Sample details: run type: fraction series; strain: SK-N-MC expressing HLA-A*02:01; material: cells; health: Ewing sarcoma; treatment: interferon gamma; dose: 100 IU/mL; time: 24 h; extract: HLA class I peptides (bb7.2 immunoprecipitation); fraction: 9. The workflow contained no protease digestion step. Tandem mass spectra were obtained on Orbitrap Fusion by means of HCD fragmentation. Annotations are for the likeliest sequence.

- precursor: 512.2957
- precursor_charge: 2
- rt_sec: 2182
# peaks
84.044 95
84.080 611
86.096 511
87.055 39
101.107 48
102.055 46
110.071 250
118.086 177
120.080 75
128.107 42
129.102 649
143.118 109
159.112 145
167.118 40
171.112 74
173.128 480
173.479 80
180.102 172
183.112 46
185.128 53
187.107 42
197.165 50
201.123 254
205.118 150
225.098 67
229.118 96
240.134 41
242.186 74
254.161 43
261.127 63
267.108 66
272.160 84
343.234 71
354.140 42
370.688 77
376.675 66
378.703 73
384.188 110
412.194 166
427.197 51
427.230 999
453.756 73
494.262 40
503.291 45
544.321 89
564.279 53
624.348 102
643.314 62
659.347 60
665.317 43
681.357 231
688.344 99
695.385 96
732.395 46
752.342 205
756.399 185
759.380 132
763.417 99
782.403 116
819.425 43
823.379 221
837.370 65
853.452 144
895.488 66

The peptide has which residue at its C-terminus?
Valine (V).

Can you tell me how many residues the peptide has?
It has 9 residues.

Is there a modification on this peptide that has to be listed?
Modifications to report: none.

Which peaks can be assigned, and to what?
[(118.086, "y(1)"), (384.188, "y(3)"), (681.357, "y(6)"), (782.403, "y(7)"), (895.488, "y(8)"), (242.186, "b(2)"), (343.234, "b(3)"), (453.756, "b(8)++"), (229.118, "y(2)-H2O"), (101.107, "a(1)"), (503.291, "prec-H2O++"), (354.140, "internal SHE"), (564.279, "internal PLSHE"), (84.044, "imm. E-H2O"), (84.080, "imm. K-NH3"), (86.096, "imm. L/I"), (102.055, "imm. E"), (110.071, "imm. H")]

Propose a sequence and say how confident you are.
KLTPLSHEV - almost certain

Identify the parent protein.
Eukaryotic translation initiation factor 2 subunit 3B (EIF2S3B, Q2VIR3), residues 27 to 35 (shared; other genes: 1).

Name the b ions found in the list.
b2, b3 and b8.